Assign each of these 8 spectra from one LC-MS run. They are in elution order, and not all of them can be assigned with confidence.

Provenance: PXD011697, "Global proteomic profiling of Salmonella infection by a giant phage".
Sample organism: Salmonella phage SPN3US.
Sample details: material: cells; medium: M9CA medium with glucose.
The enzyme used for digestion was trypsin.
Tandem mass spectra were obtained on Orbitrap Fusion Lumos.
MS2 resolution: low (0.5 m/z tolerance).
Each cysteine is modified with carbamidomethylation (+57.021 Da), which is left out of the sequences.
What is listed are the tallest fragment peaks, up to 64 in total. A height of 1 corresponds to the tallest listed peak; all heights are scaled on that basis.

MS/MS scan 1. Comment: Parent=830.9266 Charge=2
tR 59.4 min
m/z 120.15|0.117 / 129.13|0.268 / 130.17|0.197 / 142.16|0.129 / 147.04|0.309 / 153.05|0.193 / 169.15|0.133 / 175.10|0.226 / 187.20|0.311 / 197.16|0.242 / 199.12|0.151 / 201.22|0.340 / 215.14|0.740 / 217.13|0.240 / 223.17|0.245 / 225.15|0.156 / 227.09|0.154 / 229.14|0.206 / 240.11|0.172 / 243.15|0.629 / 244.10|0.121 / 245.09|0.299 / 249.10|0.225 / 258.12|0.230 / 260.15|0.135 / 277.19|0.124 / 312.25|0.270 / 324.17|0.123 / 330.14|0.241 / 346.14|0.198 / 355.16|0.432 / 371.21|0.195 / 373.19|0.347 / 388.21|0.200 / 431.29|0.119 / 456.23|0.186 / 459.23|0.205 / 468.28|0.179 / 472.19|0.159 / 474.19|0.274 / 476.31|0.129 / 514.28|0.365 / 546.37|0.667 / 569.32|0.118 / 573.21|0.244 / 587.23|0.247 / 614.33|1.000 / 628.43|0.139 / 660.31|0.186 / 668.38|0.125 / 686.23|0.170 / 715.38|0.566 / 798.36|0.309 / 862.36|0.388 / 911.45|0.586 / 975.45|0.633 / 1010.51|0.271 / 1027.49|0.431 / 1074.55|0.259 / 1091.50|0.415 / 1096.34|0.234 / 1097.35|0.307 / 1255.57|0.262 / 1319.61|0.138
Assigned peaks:
| m/z | ion |
|---|---|
| 614.33 | y5 |
| 215.14 | b2 |
| 975.45 | y8 |
| 243.15 | y2-NH3 |
| 715.38 | y6 |
| 862.36 | y7 |
| 187.20 | a2 |
| 147.04 | y1 |
| 312.25 | b3-H2O |
| 129.13 | y1-H2O |
| 1255.57 | b11-H2O |
| 1074.55 | y9 |
| 587.23 | b5 |
| 197.16 | b2-H2O |
| 330.14 | b3 |
| 459.23 | b4 |
| 388.21 | y3 |
| 371.21 | y3-NH3 |
| 686.23 | b6 |
| 260.15 | y2 |
| 668.38 | b6-H2O |
| 569.32 | b5-H2O |
Peptide candidates:
1. ITDEQVLM(ox)TPEQLK 99%

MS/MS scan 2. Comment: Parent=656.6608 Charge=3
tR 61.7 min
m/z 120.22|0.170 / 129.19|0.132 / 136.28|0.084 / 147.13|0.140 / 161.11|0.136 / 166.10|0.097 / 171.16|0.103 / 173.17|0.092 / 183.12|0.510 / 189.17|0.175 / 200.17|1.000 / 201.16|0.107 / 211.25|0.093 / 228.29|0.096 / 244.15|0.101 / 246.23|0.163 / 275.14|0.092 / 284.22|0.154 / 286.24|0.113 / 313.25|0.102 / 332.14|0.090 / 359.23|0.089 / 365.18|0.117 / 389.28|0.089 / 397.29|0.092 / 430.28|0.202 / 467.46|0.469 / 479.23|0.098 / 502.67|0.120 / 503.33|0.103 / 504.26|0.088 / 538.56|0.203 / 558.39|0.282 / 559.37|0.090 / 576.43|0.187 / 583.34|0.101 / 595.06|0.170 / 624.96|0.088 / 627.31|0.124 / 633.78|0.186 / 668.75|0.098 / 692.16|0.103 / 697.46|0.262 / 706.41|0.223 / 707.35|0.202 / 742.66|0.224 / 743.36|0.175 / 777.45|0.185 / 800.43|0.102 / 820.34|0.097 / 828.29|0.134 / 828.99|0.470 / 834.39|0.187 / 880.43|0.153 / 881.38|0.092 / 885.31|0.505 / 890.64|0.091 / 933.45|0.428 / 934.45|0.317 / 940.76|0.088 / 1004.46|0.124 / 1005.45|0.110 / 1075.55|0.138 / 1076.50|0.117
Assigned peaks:
| m/z | ion |
|---|---|
| 467.46 | y8^2 |
| 933.45 | y8 |
| 934.45 | y8 iso1 |
| 558.39 | y5 |
| 538.56 | y10^2 |
| 430.28 | y4 |
| 576.43 | b5 |
| 189.17 | b2 |
| 120.22 | imm(F) |
| 595.06 | y11^2 |
| 284.22 | b3-H2O |
| 1075.55 | y10 |
| 161.11 | a2 |
| 1004.46 | y9 |
| 1076.50 | y10 iso1 |
| 171.16 | b2-H2O |
| 890.64 | y16^2 |
| 559.37 | y5 iso1 |
Peptide candidates:
1. TSLNCGFIAAPYDKPTGR 99%

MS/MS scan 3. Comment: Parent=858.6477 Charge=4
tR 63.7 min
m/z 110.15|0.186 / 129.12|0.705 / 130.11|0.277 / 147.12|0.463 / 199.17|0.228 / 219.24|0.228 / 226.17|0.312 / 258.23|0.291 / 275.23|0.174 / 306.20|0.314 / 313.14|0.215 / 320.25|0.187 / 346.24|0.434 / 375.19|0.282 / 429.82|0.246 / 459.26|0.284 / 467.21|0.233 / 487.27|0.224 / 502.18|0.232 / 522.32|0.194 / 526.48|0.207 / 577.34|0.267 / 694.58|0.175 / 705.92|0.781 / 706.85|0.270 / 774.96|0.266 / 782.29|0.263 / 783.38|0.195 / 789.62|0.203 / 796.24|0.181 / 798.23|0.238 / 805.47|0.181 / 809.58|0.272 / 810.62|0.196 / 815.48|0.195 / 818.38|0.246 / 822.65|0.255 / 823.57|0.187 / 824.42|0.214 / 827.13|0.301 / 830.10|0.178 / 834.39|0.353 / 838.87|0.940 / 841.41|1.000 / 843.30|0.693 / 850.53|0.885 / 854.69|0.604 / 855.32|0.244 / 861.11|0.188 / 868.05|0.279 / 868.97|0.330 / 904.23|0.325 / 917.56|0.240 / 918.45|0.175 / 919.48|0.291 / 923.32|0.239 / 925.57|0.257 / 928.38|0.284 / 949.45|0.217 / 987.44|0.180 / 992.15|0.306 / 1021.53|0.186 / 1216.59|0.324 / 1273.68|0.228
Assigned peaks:
| m/z | ion |
|---|---|
| 129.12 | y1-H2O |
| 147.12 | y1 |
| 346.24 | y3 |
| 226.17 | b2-H2O |
| 992.15 | y18^2 |
| 258.23 | y2-NH3 |
| 459.26 | b4 |
| 868.05 | b16^2 |
| 917.56 | b17^2 |
| 923.32 | y8 |
| 313.14 | b3-H2O |
| 526.48 | y9^2 |
| 110.15 | imm(H) |
| 796.24 | b7 |
| 275.23 | y2 |
Peptide candidates:
1. ENSQEAHEAIRPSDVAVM(ox)AESLKDM(ox)EADAQK 90%

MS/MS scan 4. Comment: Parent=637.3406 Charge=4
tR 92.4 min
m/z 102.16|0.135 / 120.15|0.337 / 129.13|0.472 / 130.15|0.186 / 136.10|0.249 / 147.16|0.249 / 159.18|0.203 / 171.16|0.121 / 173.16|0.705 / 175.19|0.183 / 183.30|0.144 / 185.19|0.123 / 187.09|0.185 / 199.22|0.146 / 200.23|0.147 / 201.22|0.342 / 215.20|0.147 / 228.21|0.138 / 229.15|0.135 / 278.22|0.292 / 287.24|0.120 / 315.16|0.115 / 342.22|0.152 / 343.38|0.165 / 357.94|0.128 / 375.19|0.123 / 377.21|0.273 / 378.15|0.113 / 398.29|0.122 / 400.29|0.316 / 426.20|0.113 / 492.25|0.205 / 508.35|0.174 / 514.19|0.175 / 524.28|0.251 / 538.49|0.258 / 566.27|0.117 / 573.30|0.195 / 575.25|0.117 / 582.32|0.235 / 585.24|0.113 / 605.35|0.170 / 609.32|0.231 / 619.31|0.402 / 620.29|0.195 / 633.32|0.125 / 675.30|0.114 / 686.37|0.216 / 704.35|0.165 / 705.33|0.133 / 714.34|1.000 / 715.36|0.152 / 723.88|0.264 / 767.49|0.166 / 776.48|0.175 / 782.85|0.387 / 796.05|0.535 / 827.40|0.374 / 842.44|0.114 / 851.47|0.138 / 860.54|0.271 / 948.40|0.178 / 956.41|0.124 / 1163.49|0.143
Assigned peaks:
| m/z | ion |
|---|---|
| 714.34 | b6 |
| 173.16 | a2 |
| 796.05 | y15^2 |
| 129.13 | y1-H2O |
| 782.85 | y21^3 |
| 827.40 | b7 |
| 201.22 | b2 |
| 278.22 | y2 |
| 377.21 | y3 |
| 860.54 | y16^2 |
| 723.88 | y13^2 |
| 147.16 | y1 |
| 582.32 | y10^2 |
| 492.25 | y4 |
| 948.40 | y8 |
| 605.35 | y5 |
| 767.49 | y14^2 |
| 715.36 | b6 iso1 |
| 1163.49 | y10 |
| 357.94 | b6^2 |
| 956.41 | b8 |
| 585.24 | b5 |
Peptide candidates:
1. SLLRDEIEGSGILSKDDIIDVMK 99%

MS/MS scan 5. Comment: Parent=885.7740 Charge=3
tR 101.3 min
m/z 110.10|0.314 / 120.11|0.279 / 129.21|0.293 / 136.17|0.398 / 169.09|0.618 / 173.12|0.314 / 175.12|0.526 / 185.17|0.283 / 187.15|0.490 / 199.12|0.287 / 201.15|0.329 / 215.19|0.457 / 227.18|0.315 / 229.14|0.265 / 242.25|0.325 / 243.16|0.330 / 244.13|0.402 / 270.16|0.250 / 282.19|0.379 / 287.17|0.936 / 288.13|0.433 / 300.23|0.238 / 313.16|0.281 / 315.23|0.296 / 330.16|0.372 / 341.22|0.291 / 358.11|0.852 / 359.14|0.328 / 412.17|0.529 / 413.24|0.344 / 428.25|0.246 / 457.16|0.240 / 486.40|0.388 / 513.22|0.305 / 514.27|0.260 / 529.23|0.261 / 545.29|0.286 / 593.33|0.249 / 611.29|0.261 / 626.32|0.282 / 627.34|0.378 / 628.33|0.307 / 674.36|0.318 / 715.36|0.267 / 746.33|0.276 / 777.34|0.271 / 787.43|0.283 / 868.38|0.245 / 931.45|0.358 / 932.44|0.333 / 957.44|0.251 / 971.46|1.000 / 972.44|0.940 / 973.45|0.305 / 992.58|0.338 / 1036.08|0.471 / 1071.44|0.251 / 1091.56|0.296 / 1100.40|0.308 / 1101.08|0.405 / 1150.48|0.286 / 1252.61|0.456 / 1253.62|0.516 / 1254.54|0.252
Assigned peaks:
| m/z | ion |
|---|---|
| 287.17 | b3 |
| 358.11 | b4 |
| 175.12 | y1 |
| 931.45 | y8 |
| 201.15 | y3^2 |
| 110.10 | imm(H) |
| 173.12 | b2 |
| 1100.40 | y19^2 |
| 341.22 | b4-NH3 |
| 715.36 | y6 |
| 229.14 | b5^2 |
| 529.23 | y4 |
| 611.29 | y5-NH3 |
| 270.16 | y2-H2O or b3-NH3 |
| 457.16 | b5 |
Peptide candidates:
1. DGNAVESAMTQHLQEISESVQLIR 90%

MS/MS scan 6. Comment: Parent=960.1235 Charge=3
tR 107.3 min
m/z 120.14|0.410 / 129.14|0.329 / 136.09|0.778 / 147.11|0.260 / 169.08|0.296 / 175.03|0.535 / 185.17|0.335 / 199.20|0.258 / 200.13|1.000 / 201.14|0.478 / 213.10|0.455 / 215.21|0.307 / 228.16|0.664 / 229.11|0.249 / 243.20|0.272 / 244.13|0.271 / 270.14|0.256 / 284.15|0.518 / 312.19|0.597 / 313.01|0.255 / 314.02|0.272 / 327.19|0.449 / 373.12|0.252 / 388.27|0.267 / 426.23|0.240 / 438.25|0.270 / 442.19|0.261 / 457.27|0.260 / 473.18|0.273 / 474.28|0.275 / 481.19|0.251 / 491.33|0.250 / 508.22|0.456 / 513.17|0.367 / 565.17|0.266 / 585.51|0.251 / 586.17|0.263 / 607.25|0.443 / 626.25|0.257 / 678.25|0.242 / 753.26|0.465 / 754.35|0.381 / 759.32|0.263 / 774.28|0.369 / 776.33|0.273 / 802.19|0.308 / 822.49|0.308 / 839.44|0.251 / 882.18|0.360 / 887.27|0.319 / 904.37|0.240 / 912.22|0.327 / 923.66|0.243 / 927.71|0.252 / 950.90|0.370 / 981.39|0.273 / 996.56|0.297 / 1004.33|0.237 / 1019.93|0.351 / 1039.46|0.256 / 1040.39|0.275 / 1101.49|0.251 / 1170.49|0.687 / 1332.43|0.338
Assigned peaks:
| m/z | ion |
|---|---|
| 136.09 | imm(Y) |
| 175.03 | y1 |
| 776.33 | y6 |
| 759.32 | y6-NH3 |
| 1039.46 | y16^2 |
| 270.14 | y2-H2O |
| 481.19 | b4 |
| 1101.49 | b10 |
| 904.37 | y7 |
Peptide candidates:
1. (pyro)-QQQLLHAIADYYQQQYQEACQLR 90%

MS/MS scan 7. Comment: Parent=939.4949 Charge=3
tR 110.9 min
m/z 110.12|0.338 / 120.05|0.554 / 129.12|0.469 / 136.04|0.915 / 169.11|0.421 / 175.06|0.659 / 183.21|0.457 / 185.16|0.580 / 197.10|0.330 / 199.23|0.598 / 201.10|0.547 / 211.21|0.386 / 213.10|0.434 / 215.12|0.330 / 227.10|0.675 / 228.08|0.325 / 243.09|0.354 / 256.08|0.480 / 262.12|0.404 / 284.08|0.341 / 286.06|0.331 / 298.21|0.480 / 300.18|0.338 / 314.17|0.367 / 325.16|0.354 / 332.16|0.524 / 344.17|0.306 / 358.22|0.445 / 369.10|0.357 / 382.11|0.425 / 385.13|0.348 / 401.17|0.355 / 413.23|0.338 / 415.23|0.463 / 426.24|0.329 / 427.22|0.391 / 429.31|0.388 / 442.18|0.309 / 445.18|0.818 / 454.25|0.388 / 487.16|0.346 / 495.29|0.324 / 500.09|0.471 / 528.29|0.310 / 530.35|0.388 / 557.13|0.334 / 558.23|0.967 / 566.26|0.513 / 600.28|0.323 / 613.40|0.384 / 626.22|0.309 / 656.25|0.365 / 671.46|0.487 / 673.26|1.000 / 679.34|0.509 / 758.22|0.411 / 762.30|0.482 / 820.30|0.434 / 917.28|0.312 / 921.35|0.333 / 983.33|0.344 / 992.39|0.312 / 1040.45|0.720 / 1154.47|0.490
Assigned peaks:
| m/z | ion |
|---|---|
| 673.26 | y6 |
| 558.23 | b5 |
| 136.04 | imm(Y) |
| 1040.45 | y9 |
| 227.10 | b2 |
| 175.06 | y1 |
| 120.05 | imm(F) |
| 1154.47 | y10 |
| 358.22 | b3 |
| 820.30 | y7 |
| 262.12 | y2 |
| 983.33 | y8 |
Peptide candidates:
1. IIMAEIPSPLGNITVINGYFPQGESR 90%

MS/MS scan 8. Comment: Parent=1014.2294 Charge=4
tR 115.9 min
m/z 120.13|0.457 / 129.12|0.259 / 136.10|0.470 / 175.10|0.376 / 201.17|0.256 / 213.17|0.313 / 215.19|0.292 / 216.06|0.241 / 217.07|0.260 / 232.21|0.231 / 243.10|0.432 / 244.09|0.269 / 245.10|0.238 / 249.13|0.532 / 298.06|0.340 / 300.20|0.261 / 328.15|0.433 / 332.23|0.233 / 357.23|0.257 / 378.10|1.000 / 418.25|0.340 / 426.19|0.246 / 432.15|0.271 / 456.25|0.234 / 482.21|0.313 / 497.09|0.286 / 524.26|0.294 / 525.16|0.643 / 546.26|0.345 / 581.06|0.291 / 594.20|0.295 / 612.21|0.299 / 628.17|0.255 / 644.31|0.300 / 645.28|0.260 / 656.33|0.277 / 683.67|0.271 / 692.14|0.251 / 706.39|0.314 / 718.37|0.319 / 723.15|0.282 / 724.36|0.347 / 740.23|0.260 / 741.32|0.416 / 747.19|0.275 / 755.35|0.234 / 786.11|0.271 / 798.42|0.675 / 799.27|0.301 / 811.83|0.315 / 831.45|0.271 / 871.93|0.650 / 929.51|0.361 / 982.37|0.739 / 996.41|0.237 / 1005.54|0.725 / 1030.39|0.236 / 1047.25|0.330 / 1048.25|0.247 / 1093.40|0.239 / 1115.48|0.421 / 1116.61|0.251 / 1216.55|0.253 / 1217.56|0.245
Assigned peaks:
| m/z | ion |
|---|---|
| 798.42 | y15^2 |
| 871.93 | y16^2 |
| 136.10 | imm(Y) |
| 120.13 | imm(F) |
| 175.10 | y1 |
| 929.51 | y17^2 |
| 546.26 | y5 |
| 1047.25 | b10 |
| 706.39 | y13^2 |
| 747.19 | b7 |
| 432.15 | y4 |
| 300.20 | b3 |
| 1048.25 | b10 iso1 |
| 1093.40 | y21^2 |
| 1030.39 | y9 or b10-NH3 |
| 232.21 | y2 |
Peptide candidates:
1. APMM(ox)QTADGQIEESYSISAGLDFPSVGPQHAYLNSIGR 50%
2. APM(ox)MQTADGQIEESYSISAGLDFPSVGPQHAYLNSIGR 35%
These differ only in where the modification sits.